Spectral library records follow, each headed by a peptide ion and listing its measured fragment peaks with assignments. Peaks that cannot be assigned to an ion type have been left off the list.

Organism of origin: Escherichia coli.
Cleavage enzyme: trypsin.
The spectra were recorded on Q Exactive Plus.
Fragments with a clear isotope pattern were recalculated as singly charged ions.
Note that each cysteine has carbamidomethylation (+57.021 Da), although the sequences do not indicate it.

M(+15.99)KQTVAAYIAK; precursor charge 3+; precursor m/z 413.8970
129.102 71 y1-H2O
130.087 6 y1-NH3
136.076 70 Y immonium
147.112 13 y1
201.123 6 y2-NH3
218.150 26 y2
244.119 9 b4-H2O++
306.145 14 int. AAY
331.234 18 y3
487.232 14 b4-H2O
494.296 26 y4
505.245 35 b4
565.335 24 y5
604.315 7 b5
619.347 17 y6-NH3
636.371 100 y6
Estimated confidence: 0.99

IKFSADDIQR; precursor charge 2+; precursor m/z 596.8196
120.081 2 F immonium
175.119 8 y1
242.186 16 b2
389.254 2 b3
416.265 2 y3
646.318 6 y5
717.352 4 y6
804.385 25 y7
951.454 100 y8
1079.552 25 y9
Estimated confidence: 0.99

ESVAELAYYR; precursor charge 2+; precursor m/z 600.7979
102.055 7 a1
136.076 14 Y immonium
175.119 42 y1
189.086 8 a2
199.071 27 b2-H2O
201.087 17 int. AE
298.140 50 b3-H2O
338.182 13 y2
501.247 51 y3
572.284 50 y4
685.364 98 y5
814.411 73 y6
885.449 100 y7
984.522 9 y8
1200.586 90 precursor
Estimated confidence: 0.99